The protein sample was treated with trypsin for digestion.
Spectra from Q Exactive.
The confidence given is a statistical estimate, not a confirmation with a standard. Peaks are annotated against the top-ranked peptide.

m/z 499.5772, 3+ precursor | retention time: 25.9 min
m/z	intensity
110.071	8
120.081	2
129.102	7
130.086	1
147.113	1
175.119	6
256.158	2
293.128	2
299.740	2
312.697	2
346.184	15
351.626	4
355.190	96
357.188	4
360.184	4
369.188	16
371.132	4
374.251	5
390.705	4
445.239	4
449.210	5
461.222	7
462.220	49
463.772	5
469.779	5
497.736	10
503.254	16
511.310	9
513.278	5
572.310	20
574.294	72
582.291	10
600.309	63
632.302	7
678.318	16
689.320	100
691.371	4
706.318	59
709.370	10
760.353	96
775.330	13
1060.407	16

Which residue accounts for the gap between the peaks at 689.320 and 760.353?
A difference of 71.033 is observed; it matches alanine (A), residue mass 71.037.

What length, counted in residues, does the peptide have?
14 residues long.

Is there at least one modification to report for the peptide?
No reportable modification.

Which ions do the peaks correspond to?
175.12 is y1 | 503.25 is y4 | 574.29 is y5 | 689.32 is y6 | 760.35 is y7 | 449.21 is y8^2 | 357.19 is b3 | 513.28 is b5 | 600.31 is b6 | 369.19 is b7^2 | 462.22 is b9^2 | 497.74 is b10^2 | 582.29 is b6-H2O | 360.18 is b7-H2O^2 | 572.31 is a6 | 110.07 is imm(H)

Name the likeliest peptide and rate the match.
AERVGSHADAAQER (very high, 99%)

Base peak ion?
At m/z 689.320 the ion is y6, which denotes the last 6 residues (DAAQER), charge 1+.

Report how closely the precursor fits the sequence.
Calculation gives m/z 499.5782, hence an error of -2.0 ppm.

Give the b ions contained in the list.
b3, b5, b6, b7, b9 and b10.

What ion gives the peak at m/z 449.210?
At m/z 449.210 the ion is y8^2, which denotes the last 8 residues (HADAAQER), charge 2+.